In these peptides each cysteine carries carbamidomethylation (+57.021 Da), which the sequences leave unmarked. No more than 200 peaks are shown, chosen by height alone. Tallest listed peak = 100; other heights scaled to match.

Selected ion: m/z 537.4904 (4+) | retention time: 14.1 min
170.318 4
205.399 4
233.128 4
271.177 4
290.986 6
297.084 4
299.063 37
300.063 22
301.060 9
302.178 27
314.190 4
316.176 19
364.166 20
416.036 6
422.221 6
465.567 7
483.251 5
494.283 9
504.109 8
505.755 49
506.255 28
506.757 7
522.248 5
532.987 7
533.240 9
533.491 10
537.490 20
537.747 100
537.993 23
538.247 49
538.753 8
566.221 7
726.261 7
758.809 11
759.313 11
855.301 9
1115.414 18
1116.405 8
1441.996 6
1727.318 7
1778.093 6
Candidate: HRSIHSGEKPYECSDCGK (prob. 90%)
Mods: only the fixed ones | Calculated mass: 2145.9320 Da | Mass error: +0.2 ppm | Cleavages seen: 7 of 17 | Protein: Zinc finger protein 696 (ZNF696, Q9H7X3) | Residues: 143-160 | Protein's organism: Homo sapiens | Neutral mass: 2145.932 Da | Order not shown by the fragments: H1-I4, S6-K9, P10-Y11, S14-D15, C16-K18
Peak annotations: [(364.17, "y3"), (566.22, "y5"), (726.26, "y6"), (855.30, "y7"), (1115.41, "y9"), (758.81, "y13^2"), (494.28, "b4"), (316.18, "b5^2"), (532.99, "parent-H2O^4"), (533.24, "parent-NH3^4"), (537.49, "parent^4"), (533.49, "parent-NH3^4 13C"), (759.31, "y13^2 13C")]

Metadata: Sample: Homo sapiens. Recorded for this sample: strain: U2OS; treatment: untreated; time: 0 h; extract: His10-SUMO-2 conjugate purification (denaturing). Proteins were cut into peptides with trypsin. Acquired with HCD fragmentation.